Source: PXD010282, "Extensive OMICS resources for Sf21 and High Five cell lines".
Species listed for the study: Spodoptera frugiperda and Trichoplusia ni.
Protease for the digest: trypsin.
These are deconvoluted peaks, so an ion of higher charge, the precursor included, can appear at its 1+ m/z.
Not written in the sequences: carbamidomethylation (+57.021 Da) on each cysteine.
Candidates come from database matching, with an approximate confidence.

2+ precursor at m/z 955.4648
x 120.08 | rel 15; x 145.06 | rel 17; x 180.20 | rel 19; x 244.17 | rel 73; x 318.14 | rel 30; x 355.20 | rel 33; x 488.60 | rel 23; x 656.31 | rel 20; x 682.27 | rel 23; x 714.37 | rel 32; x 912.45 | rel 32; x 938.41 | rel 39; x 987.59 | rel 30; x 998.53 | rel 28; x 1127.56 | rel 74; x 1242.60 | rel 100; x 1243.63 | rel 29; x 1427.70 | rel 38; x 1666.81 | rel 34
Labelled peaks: 244.17 (y2 +PK) | 998.53 (y9) | 1127.56 (y10 +E) | 1242.60 (y11 +D) | 1427.70 (y13 +GK) | 714.37 (y13++) | 355.20 (y3-H2O) | 318.14 (b3-H2O) | 120.08 (imm F)
Candidates:
1. FSTFGKDESPLRGDEPK (90%)
PTMs: none | Calculated mass: 1908.9218 Da | Error: -3.5 ppm | Matched intensity: 61% | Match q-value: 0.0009 | Order taken from the database: F1-F4, G5-K6, S9-E15, P16-K17